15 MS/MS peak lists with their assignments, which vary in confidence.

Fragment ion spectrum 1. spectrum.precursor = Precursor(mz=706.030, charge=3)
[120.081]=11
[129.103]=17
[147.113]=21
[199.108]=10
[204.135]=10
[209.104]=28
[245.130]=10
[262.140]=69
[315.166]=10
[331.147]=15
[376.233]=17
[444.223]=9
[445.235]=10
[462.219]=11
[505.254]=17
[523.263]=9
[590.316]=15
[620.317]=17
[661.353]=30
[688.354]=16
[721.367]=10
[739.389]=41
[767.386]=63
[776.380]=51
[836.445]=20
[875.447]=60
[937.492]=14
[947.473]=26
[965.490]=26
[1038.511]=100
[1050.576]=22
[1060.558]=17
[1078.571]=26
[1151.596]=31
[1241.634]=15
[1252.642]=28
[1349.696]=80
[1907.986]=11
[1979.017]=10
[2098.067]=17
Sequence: HAGKEPFPTIYVDAKEEGK (almost certain, 99%)
Mods: none | Formula: C96H146N24O30 | Calculated mass: 2115.0637 Da | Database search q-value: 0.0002
Peak identities:
147.113  y1
204.135  y2
462.219  y4
590.316  y5
661.353  y6
776.380  y7
875.447  y8
1038.511  y9
1151.596  y10
1252.642  y11
1349.696  y12
1907.986  y17
1979.017  y18
209.104  b2
523.263  b5
620.317  b6
767.386  b7
965.490  b9
1078.571  b10
1241.634  b11
129.103  y1-H2O
315.166  y3-H2O
505.254  b5-H2O
947.473  b9-H2O
1060.558  b10-H2O
739.389  a7
937.492  a9
1050.576  a10
199.108  int(PT)
245.130  int(PF)
120.081  imm. F

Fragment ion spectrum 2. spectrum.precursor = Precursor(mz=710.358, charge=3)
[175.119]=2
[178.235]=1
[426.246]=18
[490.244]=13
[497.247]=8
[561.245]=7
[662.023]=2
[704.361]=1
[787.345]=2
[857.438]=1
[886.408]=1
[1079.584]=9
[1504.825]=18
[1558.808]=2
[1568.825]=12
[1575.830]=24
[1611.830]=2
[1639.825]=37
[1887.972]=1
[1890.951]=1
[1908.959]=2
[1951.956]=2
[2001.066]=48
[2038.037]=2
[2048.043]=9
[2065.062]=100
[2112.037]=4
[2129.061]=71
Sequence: RAM(+15.99)ADPEVQQILRDPAM(+15.99)R (highly likely, 90%)
Mods: oxidation on M3 and oxidation on M17 | Formula: C87H149N29O29S2 | Calculated mass: 2128.0517 Da | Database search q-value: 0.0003
Peak identities:
175.119  y1
490.244  y4
1568.825  y13
561.245  b5
787.345  b7
886.408  b8
1639.825  b14
426.246  y4-CH4SO
857.438  y7-NH3
1504.825  y13-CH4SO
1908.959  y17-CH4SO
497.247  b5-CH4SO
1575.830  b14-CH4SO
1890.951  b17-CH4SO
1611.830  a14
704.361  p-H2O+++
2129.061  p

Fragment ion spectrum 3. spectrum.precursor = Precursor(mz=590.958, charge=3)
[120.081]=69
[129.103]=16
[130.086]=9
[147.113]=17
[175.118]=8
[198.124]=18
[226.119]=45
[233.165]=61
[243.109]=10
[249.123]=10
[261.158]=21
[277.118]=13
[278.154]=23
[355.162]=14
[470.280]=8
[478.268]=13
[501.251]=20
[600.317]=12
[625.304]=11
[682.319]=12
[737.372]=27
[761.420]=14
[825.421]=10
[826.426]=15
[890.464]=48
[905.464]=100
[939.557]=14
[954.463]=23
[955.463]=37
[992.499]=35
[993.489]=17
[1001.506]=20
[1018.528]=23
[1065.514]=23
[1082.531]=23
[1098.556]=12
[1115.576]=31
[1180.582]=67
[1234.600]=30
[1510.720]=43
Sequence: FLFENQSPAHVYYR (almost certain, 99%)
Mods: none | Formula: C84H115N21O22 | Calculated mass: 1769.8526 Da | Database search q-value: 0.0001
Peak identities:
175.118  y1
501.251  y3
600.317  y4
737.372  y5
905.464  y7
992.499  y8
1234.600  y10
682.319  y11++
1510.720  y12
261.158  b2
233.165  a2
243.109  int(NQ)
249.123  int(FE-CO)
277.118  int(FE)
120.081  imm. F

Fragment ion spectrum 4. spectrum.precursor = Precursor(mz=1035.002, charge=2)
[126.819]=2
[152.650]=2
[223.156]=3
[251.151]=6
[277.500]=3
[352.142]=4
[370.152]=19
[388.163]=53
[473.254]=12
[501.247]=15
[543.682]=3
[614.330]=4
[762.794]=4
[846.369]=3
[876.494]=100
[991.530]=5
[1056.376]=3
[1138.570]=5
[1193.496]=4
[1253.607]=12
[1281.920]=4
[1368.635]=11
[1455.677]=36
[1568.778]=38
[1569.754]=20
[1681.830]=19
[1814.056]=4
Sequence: YSHLLSDDFDPTQIYVR (almost certain, 99%)
Mods: none | Formula: C94H137N23O30 | Calculated mass: 2067.9902 Da | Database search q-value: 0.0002
Peak identities:
876.494  y7
991.530  y8
1138.570  y9
1253.607  y10
1368.635  y11
1455.677  y12
1568.778  y13
1681.830  y14
388.163  b3
501.247  b4
614.330  b5
1193.496  b10
370.152  b3-H2O
473.254  a4
223.156  int(HL-CO)
251.151  int(HL)

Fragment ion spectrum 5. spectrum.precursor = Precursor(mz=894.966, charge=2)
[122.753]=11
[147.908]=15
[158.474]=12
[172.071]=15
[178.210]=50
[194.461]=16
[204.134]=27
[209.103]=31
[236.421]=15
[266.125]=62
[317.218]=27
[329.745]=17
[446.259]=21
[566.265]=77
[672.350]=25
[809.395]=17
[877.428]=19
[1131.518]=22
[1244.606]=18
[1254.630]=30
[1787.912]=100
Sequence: AHGIGVHSQDEIVELGK (almost certain, 99%)
Mods: none | Formula: C77H125N23O26 | Calculated mass: 1787.9166 Da | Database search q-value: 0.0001
Peak identities:
204.134  y2
317.218  y3
446.259  y4
1254.630  y11
209.103  b2
266.125  b3
672.350  b7
1131.518  b11
566.265  b11++
1244.606  b12

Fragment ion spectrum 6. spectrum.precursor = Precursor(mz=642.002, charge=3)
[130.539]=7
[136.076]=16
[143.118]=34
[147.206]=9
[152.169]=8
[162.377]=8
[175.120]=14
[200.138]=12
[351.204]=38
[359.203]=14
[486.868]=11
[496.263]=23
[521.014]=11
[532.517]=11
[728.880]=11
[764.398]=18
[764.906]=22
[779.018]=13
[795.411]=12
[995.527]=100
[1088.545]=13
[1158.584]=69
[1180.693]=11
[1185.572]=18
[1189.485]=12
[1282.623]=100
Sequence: EPAVAANLYSEALVHSPR (highly likely, 90%)
Mods: none | Formula: C85H134N24O27 | Calculated mass: 1922.9850 Da | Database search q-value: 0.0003
Peak identities:
175.120  y1
359.203  y3
496.263  y4
995.527  y9
1158.584  y10
728.880  y13++
764.398  y14++
136.076  imm. Y
764.906  y14++ 13C

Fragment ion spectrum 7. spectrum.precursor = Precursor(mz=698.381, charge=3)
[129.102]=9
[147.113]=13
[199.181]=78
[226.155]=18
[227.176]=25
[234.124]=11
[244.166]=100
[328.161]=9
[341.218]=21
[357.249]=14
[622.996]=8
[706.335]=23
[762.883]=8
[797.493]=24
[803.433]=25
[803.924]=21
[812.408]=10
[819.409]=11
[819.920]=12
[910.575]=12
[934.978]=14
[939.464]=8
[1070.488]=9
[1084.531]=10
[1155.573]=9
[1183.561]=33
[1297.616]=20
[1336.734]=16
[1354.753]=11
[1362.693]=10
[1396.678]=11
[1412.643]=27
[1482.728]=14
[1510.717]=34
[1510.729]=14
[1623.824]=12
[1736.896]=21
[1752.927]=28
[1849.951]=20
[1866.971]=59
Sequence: LINFGGHGYSHILNNVLPK (almost certain, 99%)
Mods: none | Formula: C97H149N27O25 | Calculated mass: 2092.1218 Da | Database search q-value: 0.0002
Peak identities:
147.113  y1
244.166  y2
357.249  y3
797.493  y7
910.575  y8
1354.753  y12
803.433  y15++
1752.927  y16
1866.971  y17
622.996  y17+++
227.176  b2
341.218  b3
1183.561  b11
819.409  b15++
1736.896  b16
1849.951  b17
129.102  y1-H2O
226.155  y2-H2O
1336.734  y12-H2O
199.181  a2
1155.573  a11
328.161  int(NNV)

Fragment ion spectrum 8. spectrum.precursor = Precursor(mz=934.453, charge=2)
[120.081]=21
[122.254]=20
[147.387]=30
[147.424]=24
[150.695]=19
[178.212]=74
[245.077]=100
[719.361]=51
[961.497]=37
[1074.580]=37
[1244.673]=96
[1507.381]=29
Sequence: DEFTMGLIELGADSIEK (highly likely, 90%)
Mods: none | Formula: C81H130N18O30S | Calculated mass: 1866.8921 Da | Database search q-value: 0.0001
Peak identities:
719.361  y7
961.497  y9
1074.580  y10
1244.673  y12
245.077  b2
120.081  imm. F

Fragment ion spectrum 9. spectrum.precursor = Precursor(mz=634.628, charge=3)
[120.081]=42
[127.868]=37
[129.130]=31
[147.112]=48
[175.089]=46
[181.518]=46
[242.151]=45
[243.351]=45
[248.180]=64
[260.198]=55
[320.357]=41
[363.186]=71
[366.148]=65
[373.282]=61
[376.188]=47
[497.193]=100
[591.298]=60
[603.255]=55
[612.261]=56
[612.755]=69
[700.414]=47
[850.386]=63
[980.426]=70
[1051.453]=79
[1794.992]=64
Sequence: MAYMIIQAMEEVESEK (almost certain, 99%)
Mods: none | Formula: C81H132N18O28S3 | Calculated mass: 1900.8621 Da | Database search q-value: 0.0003
Peak identities:
147.112  y1
363.186  y3
591.298  y5
980.426  y8
1051.453  y9
850.386  y14++
366.148  b3
497.193  b4
175.089  a2
242.151  int(IQ)

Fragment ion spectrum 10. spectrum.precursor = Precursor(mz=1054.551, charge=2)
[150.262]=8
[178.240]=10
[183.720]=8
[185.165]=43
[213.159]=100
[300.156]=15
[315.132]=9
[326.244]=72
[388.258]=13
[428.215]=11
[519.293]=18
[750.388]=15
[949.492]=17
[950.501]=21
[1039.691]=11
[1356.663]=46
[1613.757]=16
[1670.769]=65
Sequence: LVLLGEQYDQSITEMLQK (highly likely, 90%)
Mods: none | Formula: C93H154N22O31S | Calculated mass: 2107.0871 Da | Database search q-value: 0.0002
Peak identities:
388.258  y3
519.293  y4
949.492  y8
213.159  b2
326.244  b3
185.165  a2
300.156  int(LGE)
428.215  int(LGEQ)
950.501  y8 13C

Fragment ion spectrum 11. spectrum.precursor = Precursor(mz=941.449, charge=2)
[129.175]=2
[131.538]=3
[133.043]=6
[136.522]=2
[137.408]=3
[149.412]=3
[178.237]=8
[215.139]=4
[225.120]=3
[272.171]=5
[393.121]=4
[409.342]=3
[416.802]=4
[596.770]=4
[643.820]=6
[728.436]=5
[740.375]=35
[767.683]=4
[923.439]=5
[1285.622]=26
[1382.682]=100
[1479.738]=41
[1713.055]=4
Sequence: ELC(+57.02)PPPSEEDELTLPR (highly likely, 90%)
Mods: carbamidomethylation on C3 | Formula: C80H128N20O30S | Calculated mass: 1880.8826 Da | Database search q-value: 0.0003
Peak identities:
272.171  y2
728.436  y6
1285.622  y11
1382.682  y12
1479.738  y13
740.375  y13++
225.120  b2-H2O
215.139  a2
133.043  imm. C(cam)

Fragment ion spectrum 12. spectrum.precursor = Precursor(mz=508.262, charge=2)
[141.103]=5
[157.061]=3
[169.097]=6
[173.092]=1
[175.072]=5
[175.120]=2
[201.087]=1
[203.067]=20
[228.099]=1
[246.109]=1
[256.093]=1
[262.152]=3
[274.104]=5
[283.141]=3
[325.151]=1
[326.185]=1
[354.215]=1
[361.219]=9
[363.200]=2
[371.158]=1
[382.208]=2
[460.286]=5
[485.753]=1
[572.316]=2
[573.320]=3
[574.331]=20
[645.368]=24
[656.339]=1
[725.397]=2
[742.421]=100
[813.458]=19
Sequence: SDAPANVVSR (almost certain, 99%)
Mods: none | Formula: C41H70N14O16 | Calculated mass: 1014.5094 Da | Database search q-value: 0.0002
Peak identities:
175.120  y1
262.152  y2
361.219  y3
460.286  y4
574.331  y5
645.368  y6
742.421  y7
813.458  y8
203.067  b2
274.104  b3
371.158  b4
725.397  y7-NH3
363.200  y7-NH3++
256.093  b3-H2O
175.072  a2
246.109  a3
141.103  int(AP-CO)
169.097  int(AP)
283.141  int(PAN)
382.208  int(PANV)

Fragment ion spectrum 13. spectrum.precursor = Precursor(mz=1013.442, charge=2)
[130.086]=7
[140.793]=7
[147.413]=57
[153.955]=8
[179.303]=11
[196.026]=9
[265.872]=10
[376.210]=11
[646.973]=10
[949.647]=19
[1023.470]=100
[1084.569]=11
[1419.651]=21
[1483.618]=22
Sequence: AAASQNPM(+15.99)TDPGMMTDMLK (about even, 60%)
Peak identities:
1023.470  y9
1483.618  y13
130.086  y1-NH3

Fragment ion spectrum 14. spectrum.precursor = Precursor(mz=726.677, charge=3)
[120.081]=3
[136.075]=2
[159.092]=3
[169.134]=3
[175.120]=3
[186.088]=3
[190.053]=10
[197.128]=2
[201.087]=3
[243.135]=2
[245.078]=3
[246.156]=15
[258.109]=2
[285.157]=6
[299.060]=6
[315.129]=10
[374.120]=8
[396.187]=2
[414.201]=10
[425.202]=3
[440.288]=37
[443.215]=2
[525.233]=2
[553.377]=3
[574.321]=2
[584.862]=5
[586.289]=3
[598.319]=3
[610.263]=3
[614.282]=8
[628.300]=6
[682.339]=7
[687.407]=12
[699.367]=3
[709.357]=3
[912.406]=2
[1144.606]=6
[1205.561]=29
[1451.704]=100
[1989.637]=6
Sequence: (+42.01)-M(+15.99)DEELGGLTEDDYVLPPVK (about even, 60%)
Peak identities:
440.288  y4
553.377  y5
190.053  b1
136.075  imm. Y

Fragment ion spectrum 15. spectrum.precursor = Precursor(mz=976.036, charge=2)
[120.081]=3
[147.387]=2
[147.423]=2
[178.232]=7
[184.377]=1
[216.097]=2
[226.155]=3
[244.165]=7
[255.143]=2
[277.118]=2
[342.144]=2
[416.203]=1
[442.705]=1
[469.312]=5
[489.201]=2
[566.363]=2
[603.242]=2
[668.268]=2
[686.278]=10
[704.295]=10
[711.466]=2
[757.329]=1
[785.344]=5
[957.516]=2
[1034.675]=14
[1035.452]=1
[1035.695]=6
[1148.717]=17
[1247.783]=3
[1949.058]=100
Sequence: (-17.03)-QTFENTVNPILNKPKPK (highly likely, 90%)
Mods: cyclisation to pyroglutamate on the N-terminus | Formula: C89H143N23O26 | Calculated mass: 1950.0575 Da | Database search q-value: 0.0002
Peak identities:
244.165  y2
469.312  y4
1034.675  y9
1148.717  y10
1247.783  y11
489.201  b4
603.242  b5
704.295  b6
226.155  y2-H2O
342.144  b3-H2O
686.278  b6-H2O
785.344  b7-H2O
566.363  int(PILNK)
120.081  imm. F

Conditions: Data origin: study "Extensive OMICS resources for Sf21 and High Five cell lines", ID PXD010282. The study covers Spodoptera frugiperda and Trichoplusia ni. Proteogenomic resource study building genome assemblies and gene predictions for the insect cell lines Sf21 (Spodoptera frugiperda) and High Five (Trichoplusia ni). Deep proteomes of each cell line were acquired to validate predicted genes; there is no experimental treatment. Digestion protease: trypsin. The peak lists were processed by MaxQuant, which moves fragments of known charge to their 1+ m/z.